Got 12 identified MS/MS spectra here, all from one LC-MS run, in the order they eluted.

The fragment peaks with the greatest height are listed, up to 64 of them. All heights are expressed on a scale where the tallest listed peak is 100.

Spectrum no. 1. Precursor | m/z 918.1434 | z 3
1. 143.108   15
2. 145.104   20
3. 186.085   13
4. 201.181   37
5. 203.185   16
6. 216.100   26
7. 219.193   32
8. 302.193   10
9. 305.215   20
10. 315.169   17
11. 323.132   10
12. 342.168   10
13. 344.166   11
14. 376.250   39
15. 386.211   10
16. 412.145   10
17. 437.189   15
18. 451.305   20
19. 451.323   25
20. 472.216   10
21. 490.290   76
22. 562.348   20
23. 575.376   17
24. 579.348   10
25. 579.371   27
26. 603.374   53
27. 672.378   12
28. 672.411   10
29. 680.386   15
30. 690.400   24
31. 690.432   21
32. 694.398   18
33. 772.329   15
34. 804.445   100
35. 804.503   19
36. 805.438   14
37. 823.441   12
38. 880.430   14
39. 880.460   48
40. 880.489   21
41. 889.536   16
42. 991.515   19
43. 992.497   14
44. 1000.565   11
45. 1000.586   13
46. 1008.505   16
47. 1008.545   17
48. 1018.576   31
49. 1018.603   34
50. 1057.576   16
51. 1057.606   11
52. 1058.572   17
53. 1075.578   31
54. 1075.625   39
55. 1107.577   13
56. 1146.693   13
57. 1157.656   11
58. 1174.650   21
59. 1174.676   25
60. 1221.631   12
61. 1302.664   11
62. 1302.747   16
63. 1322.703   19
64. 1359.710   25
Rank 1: [iTRAQ8plex]-ANISNLTGVQGATNVQGEDQK[iTRAQ8plex] (99%)
Cleavages seen: 19 of 20
Assigned peaks: y1 (451.323), y2 (579.371), y3 (694.398), y4 (823.441), y5 (880.460), y6 (1008.545), y7 (1107.577), y8 (1221.631), y9 (1322.703), y18^2 (1075.578), b1 (376.250), b2 (490.290), b3 (603.374), b4 (690.400), b5 (804.445), b7 (1018.576), b8 (1075.625), b9 (1174.676), b10 (1302.747), b11 (1359.710), y2-NH3 (562.348), y4-H2O (805.438), y6-NH3 (991.515), b4-H2O (672.411), b7-H2O (1000.565), b8-H2O (1057.606), b8-NH3 (1058.572), b9-NH3 (1157.656), a3 (575.376), int(QG) (186.085), int(TN) (216.100), int(NIS) (315.169), intact tag (305.215)

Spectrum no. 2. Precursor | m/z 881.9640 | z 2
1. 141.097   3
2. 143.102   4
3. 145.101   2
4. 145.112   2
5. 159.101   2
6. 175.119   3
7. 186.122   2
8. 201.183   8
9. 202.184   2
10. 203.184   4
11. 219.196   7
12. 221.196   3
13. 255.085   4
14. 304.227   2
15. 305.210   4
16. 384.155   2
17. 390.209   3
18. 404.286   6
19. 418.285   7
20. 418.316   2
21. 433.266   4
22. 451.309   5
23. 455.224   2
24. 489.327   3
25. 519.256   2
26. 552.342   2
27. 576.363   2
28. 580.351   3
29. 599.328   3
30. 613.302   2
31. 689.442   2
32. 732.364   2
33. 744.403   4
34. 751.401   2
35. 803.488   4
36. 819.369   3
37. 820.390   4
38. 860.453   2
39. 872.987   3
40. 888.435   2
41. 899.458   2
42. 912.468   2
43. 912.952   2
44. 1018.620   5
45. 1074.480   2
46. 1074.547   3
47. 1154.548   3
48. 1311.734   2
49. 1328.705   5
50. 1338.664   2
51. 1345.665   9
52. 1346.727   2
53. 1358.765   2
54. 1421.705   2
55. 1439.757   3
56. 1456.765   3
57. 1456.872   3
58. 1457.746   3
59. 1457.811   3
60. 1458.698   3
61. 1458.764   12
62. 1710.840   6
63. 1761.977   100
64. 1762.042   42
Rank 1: [iTRAQ8plex]-LASINVENVETNR (90%)
Cleavages seen: 9 of 12
Assigned peaks: y1 (175.119), y3 (390.209), y4 (519.256), y6 (732.364), y12 (1345.665), b1 (418.285), b2 (489.327), b3 (576.363), b4 (689.442), b5 (803.488), b11-H2O (1456.765), b11-NH3 (1457.811), prec-H2O^2 (872.987), intact tag (305.210), b11-H2O M+1 (1457.746)

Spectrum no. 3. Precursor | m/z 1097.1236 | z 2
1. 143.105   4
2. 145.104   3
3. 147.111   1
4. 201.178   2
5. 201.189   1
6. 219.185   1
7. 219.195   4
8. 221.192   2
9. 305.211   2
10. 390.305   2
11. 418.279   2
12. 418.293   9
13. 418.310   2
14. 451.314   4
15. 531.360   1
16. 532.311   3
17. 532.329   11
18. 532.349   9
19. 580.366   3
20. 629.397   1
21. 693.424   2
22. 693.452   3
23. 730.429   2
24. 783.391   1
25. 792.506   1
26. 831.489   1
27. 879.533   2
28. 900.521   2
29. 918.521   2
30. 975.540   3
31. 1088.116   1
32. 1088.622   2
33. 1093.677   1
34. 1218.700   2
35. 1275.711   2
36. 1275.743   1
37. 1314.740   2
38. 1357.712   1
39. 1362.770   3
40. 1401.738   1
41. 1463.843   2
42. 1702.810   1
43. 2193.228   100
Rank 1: [iTRAQ8plex]-INPTTSGPEISVLEK[iTRAQ8plex] (99%)
Cleavages seen: 12 of 14
Assigned peaks: y1 (451.314), y2 (580.366), y3 (693.452), y4 (792.506), y5 (879.533), y8 (1218.700), y9 (1275.743), y10 (1362.770), y11 (1463.843), b1 (418.293), b2 (532.349), b3 (629.397), b4 (730.429), b5 (831.489), b6 (918.521), b7 (975.540), b10 (1314.740), b11 (1401.738), b6-H2O (900.521), a1 (390.305), prec-H2O^2 (1088.116), prec-NH3^2 (1088.622), prec (2193.228), intact tag (305.211)

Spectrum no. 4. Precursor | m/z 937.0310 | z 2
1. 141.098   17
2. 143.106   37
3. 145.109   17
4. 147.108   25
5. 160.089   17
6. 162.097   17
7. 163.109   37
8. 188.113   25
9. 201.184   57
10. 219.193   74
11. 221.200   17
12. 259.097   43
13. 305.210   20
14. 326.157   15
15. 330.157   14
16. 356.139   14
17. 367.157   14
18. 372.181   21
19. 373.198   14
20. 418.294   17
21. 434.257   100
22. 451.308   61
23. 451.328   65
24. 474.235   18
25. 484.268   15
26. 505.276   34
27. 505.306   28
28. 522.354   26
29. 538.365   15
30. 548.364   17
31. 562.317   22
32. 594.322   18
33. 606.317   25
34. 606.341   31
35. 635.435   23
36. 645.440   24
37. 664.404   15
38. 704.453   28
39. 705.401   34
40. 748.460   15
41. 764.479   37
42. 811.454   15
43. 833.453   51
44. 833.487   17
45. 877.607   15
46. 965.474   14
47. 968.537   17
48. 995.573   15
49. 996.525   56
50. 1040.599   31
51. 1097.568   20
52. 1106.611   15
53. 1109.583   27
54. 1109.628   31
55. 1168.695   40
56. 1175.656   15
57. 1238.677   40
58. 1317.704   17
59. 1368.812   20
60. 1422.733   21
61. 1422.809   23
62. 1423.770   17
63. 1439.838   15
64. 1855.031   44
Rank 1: [iTRAQ8plex]-EATVQYLELAK[iTRAQ8plex] (99%)
Cleavages seen: 10 of 10
Assigned peaks: y1 (451.308), y2 (522.354), y3 (635.435), y4 (764.479), y6 (1040.599), y7 (1168.695), y9 (1368.812), y10 (1439.838), b1 (434.257), b2 (505.306), b3 (606.341), b4 (705.401), b5 (833.453), b6 (996.525), b7 (1109.628), b8 (1238.677), b10 (1422.809), a6 (968.537), intact tag (305.210)

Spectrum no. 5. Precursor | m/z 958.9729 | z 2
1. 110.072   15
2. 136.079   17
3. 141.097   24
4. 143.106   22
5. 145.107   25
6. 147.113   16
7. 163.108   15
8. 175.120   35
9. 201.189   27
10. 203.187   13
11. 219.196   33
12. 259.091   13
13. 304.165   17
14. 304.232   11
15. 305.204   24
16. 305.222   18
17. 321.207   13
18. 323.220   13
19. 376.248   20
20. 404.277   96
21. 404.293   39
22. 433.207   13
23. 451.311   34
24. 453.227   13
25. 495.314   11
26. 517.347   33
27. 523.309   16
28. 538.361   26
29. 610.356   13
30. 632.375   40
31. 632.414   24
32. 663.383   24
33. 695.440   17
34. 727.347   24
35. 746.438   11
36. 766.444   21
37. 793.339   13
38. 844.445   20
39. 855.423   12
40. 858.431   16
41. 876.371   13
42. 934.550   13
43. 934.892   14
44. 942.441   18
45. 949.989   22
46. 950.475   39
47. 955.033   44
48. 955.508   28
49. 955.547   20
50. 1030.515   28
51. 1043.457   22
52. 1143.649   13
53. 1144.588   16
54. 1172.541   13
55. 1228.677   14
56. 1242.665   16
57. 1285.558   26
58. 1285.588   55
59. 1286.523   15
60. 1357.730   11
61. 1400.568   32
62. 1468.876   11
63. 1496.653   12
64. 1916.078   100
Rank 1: [iTRAQ8plex]-VLDNQTSQFFEER (99%)
Cleavages seen: 11 of 12; From protein: Transglutaminase-like domain-containing protein (Ahy_A06g027504, A0A445CNW0); Position in protein: 662-674
Assigned peaks: y1 (175.120), y2 (304.165), y3 (433.207), y5 (727.347), y6 (855.423), y7 (942.441), y8 (1043.457), y10 (1285.588), y11 (1400.568), b1 (404.277), b2 (517.347), b3 (632.375), b4 (746.438), y12-NH3 (1496.653), prec-H2O^2 (949.989), prec-NH3^2 (950.475)

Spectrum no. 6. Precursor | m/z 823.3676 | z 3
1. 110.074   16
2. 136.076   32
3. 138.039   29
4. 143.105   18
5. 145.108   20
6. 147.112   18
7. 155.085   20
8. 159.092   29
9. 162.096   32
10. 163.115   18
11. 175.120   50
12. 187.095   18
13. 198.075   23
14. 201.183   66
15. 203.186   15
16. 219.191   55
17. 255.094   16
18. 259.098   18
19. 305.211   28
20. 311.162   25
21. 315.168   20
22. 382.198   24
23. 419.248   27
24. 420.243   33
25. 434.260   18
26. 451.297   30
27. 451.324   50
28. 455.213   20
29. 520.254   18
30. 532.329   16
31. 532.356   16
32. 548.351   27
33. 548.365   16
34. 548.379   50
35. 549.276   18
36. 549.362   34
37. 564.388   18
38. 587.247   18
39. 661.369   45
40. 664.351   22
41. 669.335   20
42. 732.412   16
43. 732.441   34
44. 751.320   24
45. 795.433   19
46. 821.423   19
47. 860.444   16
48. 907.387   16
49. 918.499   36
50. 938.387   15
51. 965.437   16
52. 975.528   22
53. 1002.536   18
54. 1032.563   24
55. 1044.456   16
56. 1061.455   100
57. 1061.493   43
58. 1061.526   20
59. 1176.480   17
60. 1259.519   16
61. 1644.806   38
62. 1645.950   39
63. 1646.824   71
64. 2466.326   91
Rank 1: [iTRAQ8plex]-NLEAWGGLM[Oxidation]DPGYNYYER (99%)
Cleavages seen: 11 of 17
Assigned peaks: y1 (175.120), y6 (907.387), y8 (1061.455), y9 (1176.480), b1 (419.248), b2 (532.329), b3 (661.369), b4 (732.412), b5 (918.499), b6 (975.528), b7 (1032.563), y8-NH3 (1044.456), y10-CH4SO (1259.519), imm. Y (136.076), imm. W (159.092), intact tag (305.211)

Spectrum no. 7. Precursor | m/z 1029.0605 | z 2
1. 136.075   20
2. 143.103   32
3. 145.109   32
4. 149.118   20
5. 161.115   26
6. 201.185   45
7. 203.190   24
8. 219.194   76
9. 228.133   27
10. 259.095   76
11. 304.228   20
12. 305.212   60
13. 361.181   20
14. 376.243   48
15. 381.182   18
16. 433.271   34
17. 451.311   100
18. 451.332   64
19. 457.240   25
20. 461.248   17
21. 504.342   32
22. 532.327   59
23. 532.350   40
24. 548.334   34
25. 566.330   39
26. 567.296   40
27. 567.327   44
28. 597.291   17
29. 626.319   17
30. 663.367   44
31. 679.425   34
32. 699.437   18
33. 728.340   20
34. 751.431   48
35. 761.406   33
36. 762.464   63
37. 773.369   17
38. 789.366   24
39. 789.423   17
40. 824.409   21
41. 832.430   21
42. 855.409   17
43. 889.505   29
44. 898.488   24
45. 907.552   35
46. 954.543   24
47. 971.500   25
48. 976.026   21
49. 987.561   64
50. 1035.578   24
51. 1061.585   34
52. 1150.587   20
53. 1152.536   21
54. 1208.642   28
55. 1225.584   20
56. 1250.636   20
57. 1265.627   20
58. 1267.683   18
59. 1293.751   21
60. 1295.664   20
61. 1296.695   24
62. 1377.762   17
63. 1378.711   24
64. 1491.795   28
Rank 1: [iTRAQ8plex]-AGVMVSSVDDLIDK[iTRAQ8plex] (99%)
Cleavages seen: 12 of 13; From protein: Electron transfer flavoprotein subunit beta (Ahy_A09g043170, A0A445BHQ2); Position in protein: 274-287
Assigned peaks: y1 (451.311), y2 (566.330), y3 (679.425), y5 (907.552), y8 (1208.642), y9 (1295.664), b1 (376.243), b2 (433.271), b3 (532.350), b4 (663.367), b5 (762.464), b8 (1035.578), b9 (1150.587), b10 (1265.627), b11 (1378.711), b12 (1491.795), y2-H2O (548.334), y5-H2O (889.505), y10-NH3 (1377.762), y13-H2O^2 (832.430), a3 (504.342), intact tag (305.212)

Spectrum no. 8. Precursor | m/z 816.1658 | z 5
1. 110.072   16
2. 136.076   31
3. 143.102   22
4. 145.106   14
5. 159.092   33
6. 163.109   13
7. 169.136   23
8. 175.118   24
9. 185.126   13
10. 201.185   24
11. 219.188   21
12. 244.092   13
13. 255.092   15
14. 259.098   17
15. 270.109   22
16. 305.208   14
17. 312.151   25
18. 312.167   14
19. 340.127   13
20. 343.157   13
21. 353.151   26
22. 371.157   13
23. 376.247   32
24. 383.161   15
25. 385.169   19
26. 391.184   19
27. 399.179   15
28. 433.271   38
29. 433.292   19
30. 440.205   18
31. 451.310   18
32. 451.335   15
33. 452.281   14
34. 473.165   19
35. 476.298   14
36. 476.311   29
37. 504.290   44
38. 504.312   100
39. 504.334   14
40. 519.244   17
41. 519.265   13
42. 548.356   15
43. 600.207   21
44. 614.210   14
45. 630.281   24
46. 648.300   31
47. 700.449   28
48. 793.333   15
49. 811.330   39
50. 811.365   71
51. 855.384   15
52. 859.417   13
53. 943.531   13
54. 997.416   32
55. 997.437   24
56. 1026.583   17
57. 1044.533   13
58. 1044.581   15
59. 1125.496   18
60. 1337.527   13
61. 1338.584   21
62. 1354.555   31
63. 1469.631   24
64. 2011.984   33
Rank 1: [iTRAQ8plex]-AGAPVDQTIAALSDHMEPGDTIIDGGNEWYENTER (90%)
Cleavages seen: 14 of 34
Assigned peaks: y1 (175.118), y4 (519.244), y5 (648.300), y6 (811.365), y7 (997.437), y11 (1354.555), y12 (1469.631), b1 (376.247), b2 (433.271), b3 (504.312), b5 (700.449), b7 (943.531), b8 (1044.581), b17 (2011.984), y5-H2O (630.281), y6-H2O (793.333), y11-NH3 (1337.527), b8-H2O (1026.583), a3 (476.311), int(IA) (185.126), int(DQ) (244.092), int(PGD) (270.109), int(PVD) (312.151), int(SDH) (340.127), int(VDQ) (343.157), int(PGDT) (371.157), imm. H (110.072), imm. Y (136.076), imm. W (159.092), intact tag (305.208)

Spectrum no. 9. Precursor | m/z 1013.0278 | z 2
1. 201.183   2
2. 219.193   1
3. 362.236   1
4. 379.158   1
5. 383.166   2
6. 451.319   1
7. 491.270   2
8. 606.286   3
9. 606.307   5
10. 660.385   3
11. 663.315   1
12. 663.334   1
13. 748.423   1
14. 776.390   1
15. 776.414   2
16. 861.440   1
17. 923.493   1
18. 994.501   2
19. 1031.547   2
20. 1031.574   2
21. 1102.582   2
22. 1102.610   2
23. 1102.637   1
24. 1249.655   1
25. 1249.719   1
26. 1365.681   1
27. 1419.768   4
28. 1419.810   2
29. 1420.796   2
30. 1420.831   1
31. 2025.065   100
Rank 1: [iTRAQ8plex]-GEDGLFAGLSNPFLAGR (99%)
Cleavages seen: 9 of 16
Assigned peaks: y6 (660.385), y8 (861.440), y10 (1031.574), y11 (1102.610), y12 (1249.655), y14 (1419.768), b1 (362.236), b2 (491.270), b3 (606.307), b4 (663.334), b5 (776.414), b6 (923.493), b7 (994.501), b11 (1365.681), a5 (748.423), prec (2025.065)

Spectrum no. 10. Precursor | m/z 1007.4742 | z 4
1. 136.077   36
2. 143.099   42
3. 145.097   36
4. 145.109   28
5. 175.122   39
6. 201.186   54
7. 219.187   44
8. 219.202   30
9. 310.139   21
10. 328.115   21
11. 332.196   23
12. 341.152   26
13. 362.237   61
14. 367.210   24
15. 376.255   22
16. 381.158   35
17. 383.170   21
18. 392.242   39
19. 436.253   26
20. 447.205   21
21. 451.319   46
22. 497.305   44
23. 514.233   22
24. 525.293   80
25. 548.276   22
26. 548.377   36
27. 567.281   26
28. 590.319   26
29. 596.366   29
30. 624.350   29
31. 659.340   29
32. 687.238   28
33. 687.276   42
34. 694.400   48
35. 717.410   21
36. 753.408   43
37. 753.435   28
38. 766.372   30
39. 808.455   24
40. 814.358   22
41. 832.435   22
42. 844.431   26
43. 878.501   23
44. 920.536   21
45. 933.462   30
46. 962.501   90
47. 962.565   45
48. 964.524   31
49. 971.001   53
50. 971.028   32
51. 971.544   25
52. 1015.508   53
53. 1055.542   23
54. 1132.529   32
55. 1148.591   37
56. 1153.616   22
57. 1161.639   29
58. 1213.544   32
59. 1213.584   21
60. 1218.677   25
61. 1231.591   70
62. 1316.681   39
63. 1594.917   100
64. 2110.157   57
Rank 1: [iTRAQ8plex]-GYVEFDESPPDDFDPENPYK[iTRAQ8plex]DPVAFLEMR (90%)
Cleavages seen: 11 of 28
Assigned peaks: y1 (175.122), y4 (548.276), y6 (766.372), y8 (962.501), y15 (2110.157), y15^2 (1055.542), b1 (362.237), b2 (525.293), b3 (624.350), b4 (753.408), b6 (1015.508), b8 (1231.591), y13-H2O^2 (933.462), b8-H2O (1213.584), a2 (497.305), a3 (596.366), int(PPD) (310.139), int(PDD) (328.115), int(AFL) (332.196), int(PYK[iTRAQ8plex]D) (808.455), imm. Y (136.077)

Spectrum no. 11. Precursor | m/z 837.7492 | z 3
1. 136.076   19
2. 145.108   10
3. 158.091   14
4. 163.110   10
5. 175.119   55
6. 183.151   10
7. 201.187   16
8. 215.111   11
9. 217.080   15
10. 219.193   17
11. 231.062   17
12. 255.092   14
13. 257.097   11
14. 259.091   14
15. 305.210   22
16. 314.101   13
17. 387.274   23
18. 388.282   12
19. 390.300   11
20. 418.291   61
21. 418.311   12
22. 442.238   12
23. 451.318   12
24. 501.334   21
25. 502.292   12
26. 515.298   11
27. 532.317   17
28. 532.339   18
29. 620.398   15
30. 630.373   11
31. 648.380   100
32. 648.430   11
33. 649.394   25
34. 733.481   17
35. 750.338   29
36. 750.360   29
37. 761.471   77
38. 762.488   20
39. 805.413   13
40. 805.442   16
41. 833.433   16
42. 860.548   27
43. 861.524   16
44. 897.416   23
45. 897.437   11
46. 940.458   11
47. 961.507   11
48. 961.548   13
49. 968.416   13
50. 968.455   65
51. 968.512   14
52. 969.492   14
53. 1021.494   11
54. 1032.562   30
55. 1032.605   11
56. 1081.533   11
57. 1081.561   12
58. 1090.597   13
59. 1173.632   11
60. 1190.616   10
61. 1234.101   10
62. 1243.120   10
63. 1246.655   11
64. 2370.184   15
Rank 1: [iTRAQ8plex]-GSADDFAIGGAGGVAGVSWPIFR (90%)
Cleavages seen: 9 of 22
Assigned peaks: y1 (175.119), y4 (532.317), y6 (805.442), y8 (961.507), y9 (1032.562), b5 (750.360), b6 (897.416), b7 (968.455), b8 (1081.533), y1-NH3 (158.091), y4-NH3 (515.298), b3-H2O (502.292), a7 (940.458), intact tag (305.210)

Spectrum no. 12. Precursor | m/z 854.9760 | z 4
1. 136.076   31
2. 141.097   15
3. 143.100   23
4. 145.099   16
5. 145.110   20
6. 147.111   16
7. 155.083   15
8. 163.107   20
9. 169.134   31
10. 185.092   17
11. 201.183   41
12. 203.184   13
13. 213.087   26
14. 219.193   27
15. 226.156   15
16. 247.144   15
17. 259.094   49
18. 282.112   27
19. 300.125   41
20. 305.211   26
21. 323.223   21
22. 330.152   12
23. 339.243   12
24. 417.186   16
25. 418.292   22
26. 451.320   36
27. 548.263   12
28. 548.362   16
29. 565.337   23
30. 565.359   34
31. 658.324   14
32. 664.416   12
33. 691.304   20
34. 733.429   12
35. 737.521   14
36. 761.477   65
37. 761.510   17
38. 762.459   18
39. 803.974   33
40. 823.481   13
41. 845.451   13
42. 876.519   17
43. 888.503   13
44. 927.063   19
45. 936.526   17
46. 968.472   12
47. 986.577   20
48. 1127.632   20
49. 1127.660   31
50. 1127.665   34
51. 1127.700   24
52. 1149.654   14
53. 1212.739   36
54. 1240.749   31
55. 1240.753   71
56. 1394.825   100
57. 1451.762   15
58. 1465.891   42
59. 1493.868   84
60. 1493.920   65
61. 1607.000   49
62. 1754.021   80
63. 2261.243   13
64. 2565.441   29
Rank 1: [iTRAQ8plex]-K[iTRAQ8plex]FENLPGVIFVLPDSYIDPVNK[iTRAQ8plex] (99%)
Cleavages seen: 14 of 21; From protein: MORF/ORRM1/DAG-like MORF domain-containing protein (Ahy_A04g021409, A0A445DK94); Position in protein: 156-177
Assigned peaks: y1 (451.320), y1^2 (226.156), y2 (565.359), y3 (664.416), y4 (761.477), y5 (876.519), y10 (1451.762), b1 (737.521), b4 (1127.665), b5 (1240.749), b7 (1394.825), b8 (1493.868), b9 (1607.000), b9^2 (803.974), b10 (1754.021), b11^2 (927.063), y12-H2O^2 (823.481), a5 (1212.739), a8 (1465.891), imm. Y (136.076), intact tag (305.211)

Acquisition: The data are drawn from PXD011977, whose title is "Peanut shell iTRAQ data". Species of origin: Arachis hypogaea. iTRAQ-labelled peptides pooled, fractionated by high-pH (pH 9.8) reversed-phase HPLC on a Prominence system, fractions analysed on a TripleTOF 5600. Recorded for this sample: run type: fraction series; material: shell; extract: high-pH reversed-phase peptide fraction; itraq channels: mixed treatment conditions. Proteolytic enzyme: trypsin. The instrument was TripleTOF 5600.